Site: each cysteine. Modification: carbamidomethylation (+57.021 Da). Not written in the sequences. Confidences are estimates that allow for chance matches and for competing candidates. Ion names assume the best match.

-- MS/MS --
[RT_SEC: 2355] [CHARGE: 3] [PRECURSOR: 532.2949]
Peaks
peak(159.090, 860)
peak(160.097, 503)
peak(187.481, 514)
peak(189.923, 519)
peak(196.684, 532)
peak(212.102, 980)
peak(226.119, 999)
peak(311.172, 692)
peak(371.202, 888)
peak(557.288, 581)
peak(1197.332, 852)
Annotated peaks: 159.090: imm(W); 212.102: b2; 226.119: internal-PQ; 311.172: b3; 371.202: y3; 557.288: y4
Ranking:
#1 PNVYLPQILWHSK: 90%
Explained intensity: 63% | Order not shown by the fragments: P1-N2, Y4-L9, H11-K13

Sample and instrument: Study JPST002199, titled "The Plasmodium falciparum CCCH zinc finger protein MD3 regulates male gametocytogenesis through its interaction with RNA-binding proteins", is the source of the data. Sample details: organism: Plasmodium falciparum. Proteins were subjected to digestion with trypsin. Fragmentation | HCD.